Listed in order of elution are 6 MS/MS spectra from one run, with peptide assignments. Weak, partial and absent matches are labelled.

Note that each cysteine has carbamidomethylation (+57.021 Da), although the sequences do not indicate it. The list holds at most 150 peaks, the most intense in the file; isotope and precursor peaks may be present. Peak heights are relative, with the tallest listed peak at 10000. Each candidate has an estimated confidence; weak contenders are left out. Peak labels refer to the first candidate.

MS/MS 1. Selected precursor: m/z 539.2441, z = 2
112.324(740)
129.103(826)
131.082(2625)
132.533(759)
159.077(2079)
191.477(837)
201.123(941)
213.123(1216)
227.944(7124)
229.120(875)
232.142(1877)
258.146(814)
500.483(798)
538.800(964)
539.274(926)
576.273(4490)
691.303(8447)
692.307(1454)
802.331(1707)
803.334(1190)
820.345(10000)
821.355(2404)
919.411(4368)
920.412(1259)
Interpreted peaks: 232.14 [y2 +GR] | 576.27 [y5 +TQD] | 691.30 [y6 +D] | 820.35 [y7 +E] | 919.41 [y8 +V] | 159.08 [b2 +SA] | 258.15 [b3 +V] | 802.33 [y7-H2O] | 131.08 [a2] | 201.12 [internal VE-CO] | 229.12 [internal VE] | 692.31 [y6 M+1] | 803.33 [y7-H2O M+1] | 821.36 [y7 M+1] | 920.41 [y8 M+1]
Best hit: SAVEDTQDGR (99%)
Theoretical neutral mass: 1076.4734 Da
Backbone bonds with an ion: 5 of 9
Neutral mass: 1076.474 Da
Order not shown by the fragments: S1-A2, T6-D8, G9-R10

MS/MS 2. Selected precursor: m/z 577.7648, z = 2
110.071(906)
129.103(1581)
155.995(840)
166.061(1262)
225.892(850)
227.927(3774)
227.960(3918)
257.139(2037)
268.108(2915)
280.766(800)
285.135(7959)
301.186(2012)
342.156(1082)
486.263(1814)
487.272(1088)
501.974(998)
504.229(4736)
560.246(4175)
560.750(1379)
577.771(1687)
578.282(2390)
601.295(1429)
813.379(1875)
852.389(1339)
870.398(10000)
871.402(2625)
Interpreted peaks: 301.19 [y3 +GPK] | 486.26 [y5 +GQ] | 601.30 [y6 +N(deam)] | 813.38 [y8 +PD] | 870.40 [y9 +G] | 504.23 [y10(2+) +H] | 285.14 [b2 +FH] | 342.16 [b3 +G] | 129.10 [y1-H2O] | 852.39 [y9-H2O] | 257.14 [a2] | 110.07 [immonium H] | 871.40 [y9 M+1]
Best hit: FHGPDN(deam)GQGPK (95%)
Theoretical neutral mass: 1153.5152 Da
Backbone bonds with an ion: 6 of 10
Neutral mass: 1153.515 Da
Order not shown by the fragments: P4-D5, G7-Q8, G9-K11

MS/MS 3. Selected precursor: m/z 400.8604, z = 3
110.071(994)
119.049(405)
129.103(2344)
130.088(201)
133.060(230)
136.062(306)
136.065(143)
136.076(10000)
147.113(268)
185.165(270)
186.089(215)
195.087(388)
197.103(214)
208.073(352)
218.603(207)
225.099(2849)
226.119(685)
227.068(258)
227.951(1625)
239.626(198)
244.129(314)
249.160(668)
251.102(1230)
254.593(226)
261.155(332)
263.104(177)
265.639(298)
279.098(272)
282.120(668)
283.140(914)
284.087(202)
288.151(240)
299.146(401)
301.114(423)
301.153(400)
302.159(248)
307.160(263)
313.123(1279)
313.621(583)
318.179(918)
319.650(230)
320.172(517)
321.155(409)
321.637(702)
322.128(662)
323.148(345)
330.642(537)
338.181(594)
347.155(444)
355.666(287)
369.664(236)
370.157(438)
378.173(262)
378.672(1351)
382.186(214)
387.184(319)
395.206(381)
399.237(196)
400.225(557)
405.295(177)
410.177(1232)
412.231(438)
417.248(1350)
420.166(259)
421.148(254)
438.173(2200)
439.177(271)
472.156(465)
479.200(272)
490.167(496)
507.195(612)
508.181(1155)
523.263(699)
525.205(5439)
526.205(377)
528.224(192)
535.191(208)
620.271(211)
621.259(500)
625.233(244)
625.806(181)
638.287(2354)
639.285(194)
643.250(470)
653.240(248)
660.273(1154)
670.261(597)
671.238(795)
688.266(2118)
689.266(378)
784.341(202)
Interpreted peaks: none
Best hit: not identified
Neutral mass: 1199.559 Da

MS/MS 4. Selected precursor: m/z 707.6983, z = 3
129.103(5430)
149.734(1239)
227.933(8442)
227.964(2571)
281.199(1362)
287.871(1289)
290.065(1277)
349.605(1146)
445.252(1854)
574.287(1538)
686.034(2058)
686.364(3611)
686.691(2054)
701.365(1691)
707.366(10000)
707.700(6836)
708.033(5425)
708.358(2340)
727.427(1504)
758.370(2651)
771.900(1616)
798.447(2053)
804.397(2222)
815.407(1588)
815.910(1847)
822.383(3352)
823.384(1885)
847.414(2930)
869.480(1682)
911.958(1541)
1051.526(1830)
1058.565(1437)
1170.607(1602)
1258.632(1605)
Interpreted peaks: 445.25 [y5] | 574.29 [y6 +E] | 822.38 [y8 +TM(ox)] | 1051.53 [y10 +TK] | 847.41 [y18(2+)] | 798.45 [b9] | 869.48 [b10 +A] | 1170.61 [b13 +EAT] | 1058.57 [y11-CH4SO] | 1258.63 [y13-CH4SO] | 281.20 [b3-H2O] | 686.03 [precursor-CH4SO(3+)] | 701.37 [precursor-H2O(3+)] | 707.37 [precursor(3+)] | 686.36 [precursor-CH4SO(3+) M+1] | 707.70 [precursor(3+) M+1] | 708.03 [precursor(3+) M+2] | 823.38 [y8 M+1]
Best hit: KAVQSAAAAAEATKTM(ox)EAAAGR via the M+1 peak (90%)
Theoretical neutral mass: 2119.0692 Da
Backbone bonds with an ion: 8 of 21
Neutral mass: 2120.073 Da (M+1 peak)
Order not shown by the fragments: K1-Q4, S5-A9, E11-A12, T15-M16, A18-R22

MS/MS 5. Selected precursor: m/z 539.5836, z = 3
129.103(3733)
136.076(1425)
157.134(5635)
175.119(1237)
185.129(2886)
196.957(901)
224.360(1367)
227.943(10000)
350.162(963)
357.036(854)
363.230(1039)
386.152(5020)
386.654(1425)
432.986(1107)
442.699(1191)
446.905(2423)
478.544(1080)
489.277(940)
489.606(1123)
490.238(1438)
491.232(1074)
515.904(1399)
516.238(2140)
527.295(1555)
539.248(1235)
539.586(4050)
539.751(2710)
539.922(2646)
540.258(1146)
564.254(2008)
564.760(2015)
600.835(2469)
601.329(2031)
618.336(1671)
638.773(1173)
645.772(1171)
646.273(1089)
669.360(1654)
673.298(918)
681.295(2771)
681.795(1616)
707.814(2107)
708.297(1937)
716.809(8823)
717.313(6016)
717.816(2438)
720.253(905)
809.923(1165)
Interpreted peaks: 175.12 [y1 +R] | 490.24 [y4 +NNS] | 442.70 [y7(2+) +VE(ca)K] | 645.77 [y11(2+)] | 681.30 [y12(2+) +A] | 716.81 [y13(2+) +A] | 515.90 [y14(3+) +L] | 185.13 [b2 +AL] | 618.34 [b7] | 564.25 [b11(2+)] | 707.81 [y13-H2O(2+)] | 708.30 [y13-NH3(2+)] | 157.13 [a2] | 539.59 [precursor(3+)] | 136.08 [immonium Y] | 516.24 [y14(3+) M+1] | 539.92 [precursor(3+) M+1] | 540.26 [precursor(3+) M+2] | 564.76 [b11(2+) M+1] | 646.27 [y11(2+) M+1] | 681.80 [y12(2+) M+1] | 717.31 [y13(2+) M+1] | 717.82 [y13(2+) M+2]
Best hit: ALAAAGYDVEKNNSR + a calcium ion in place of two protons (+37.947 Da) (site open) (90%)
Neutral mass: 1615.729 Da

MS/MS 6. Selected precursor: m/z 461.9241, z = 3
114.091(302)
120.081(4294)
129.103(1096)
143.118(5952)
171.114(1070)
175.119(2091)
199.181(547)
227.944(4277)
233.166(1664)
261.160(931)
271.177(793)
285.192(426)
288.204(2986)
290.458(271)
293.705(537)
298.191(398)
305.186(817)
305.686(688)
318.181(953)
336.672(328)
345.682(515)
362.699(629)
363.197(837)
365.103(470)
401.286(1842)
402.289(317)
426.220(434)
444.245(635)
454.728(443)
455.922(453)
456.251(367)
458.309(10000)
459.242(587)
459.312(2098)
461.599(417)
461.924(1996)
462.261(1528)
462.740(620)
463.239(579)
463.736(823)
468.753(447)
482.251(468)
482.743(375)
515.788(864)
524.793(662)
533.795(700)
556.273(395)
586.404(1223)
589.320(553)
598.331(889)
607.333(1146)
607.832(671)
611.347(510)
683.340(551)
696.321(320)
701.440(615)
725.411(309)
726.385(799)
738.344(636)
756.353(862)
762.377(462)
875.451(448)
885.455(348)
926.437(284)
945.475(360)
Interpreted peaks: 175.12 [y1 +R] | 288.20 [y2 +L] | 401.29 [y3 +I] | 458.31 [y4 +G] | 586.40 [y5 +K] | 293.71 [y5(2+)] | 701.44 [y6 +D] | 533.80 [y9(2+) +IID(al)] | 607.33 [y10(2+) +F] | 171.11 [b2 +GL] | 318.18 [b3 +F] | 683.34 [b6 +IID(al)] | 463.74 [b8(2+) +DK] | 271.18 [y2-NH3] | 285.19 [y5-NH3(2+)] | 524.79 [y9-H2O(2+)] | 598.33 [y10-H2O(2+)] | 454.73 [b8-H2O(2+)] | 143.12 [a2] | 455.92 [precursor-H2O(3+)] | 461.92 [precursor(3+)] | 233.17 [internal LF-CO] | 261.16 [internal LF] | 120.08 [immonium F] | 402.29 [y3 M+1] | 459.31 [y4 M+1] | 462.26 [precursor(3+) M+1] | 607.83 [y10(2+) M+1]
Best hit: GLFIIDDKGILR + an aluminium ion in place of three protons (+23.958 Da) (site open) (90%)
Neutral mass: 1382.750 Da

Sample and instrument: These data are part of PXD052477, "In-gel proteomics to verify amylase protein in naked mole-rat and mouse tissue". Organisms in this study: Mus musculus and Heterocephalus glaber. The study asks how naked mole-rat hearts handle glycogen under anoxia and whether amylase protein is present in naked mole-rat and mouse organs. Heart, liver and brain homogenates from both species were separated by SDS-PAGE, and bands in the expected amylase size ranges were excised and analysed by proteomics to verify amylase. Conditions of this sample: extract: in-gel tryptic digest. The protein sample was treated with trypsin for digestion. The instrument was Orbitrap Exploris 480, and the fragmentation method was HCD.